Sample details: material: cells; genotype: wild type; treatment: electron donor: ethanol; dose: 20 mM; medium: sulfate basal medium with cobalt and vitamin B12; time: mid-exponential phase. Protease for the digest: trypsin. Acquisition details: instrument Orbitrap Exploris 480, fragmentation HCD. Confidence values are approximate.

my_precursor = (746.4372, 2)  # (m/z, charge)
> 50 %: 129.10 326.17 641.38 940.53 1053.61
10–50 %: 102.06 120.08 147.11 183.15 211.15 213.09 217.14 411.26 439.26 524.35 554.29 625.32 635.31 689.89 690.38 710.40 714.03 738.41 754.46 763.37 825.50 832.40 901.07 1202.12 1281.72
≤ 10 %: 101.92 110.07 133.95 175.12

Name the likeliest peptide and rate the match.
IPDLIDALPALGQR
Assignment confidence: 0.99

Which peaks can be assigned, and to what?
y1	175.12
a2	183.15
b2	211.15
int. PD	213.09
b3	326.17
a4	411.26
b4	439.26
int. PDLID	554.29
int. PDLIDA	625.32
y6	641.38
y13 2+	689.89
b7	738.41
y7	754.46
y8	825.50
y9	940.53
y10	1053.61
y12	1281.72

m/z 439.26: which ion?
At m/z 439.26 the ion is b4, which denotes the first 4 residues (IPDL), charge 1+.